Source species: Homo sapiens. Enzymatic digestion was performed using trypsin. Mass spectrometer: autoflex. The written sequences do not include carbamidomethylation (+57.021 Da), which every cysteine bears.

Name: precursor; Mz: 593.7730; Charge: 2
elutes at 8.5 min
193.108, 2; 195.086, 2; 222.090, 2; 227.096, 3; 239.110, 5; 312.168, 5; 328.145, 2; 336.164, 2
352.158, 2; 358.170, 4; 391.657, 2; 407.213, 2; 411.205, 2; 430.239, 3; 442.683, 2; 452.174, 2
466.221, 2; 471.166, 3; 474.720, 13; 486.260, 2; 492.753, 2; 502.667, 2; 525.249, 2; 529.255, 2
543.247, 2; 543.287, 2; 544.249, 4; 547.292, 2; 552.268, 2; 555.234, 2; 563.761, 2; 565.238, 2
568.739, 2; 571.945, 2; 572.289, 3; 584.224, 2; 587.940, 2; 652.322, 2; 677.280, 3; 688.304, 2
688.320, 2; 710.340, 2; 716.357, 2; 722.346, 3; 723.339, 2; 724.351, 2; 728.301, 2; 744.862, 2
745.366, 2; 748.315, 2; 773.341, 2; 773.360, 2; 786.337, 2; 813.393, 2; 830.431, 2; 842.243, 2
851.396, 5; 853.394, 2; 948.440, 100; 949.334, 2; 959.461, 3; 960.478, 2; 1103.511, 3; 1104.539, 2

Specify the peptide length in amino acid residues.
Peptide length = 10 residues.

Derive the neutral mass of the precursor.
Taking the proton mass 1.00728 off the m/z and then multiplying by 2 gives 1185.531 Da.

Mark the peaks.
239.110  b2
312.168  y3-NH3
336.164  b3
430.239  y4
466.221  y8-NH3++
474.720  y8++
543.247  y9++
722.346  y6
851.396  y7
948.440  y8

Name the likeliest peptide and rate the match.
THPEEYTGPR
Conf.: very strong, 99%

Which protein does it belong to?
Protein disulfide-isomerase A2 (PDIA2, Q13087), residues 129 to 138.

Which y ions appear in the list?
y4, y6, y7, y8 and y9.

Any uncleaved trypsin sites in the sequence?
There are none.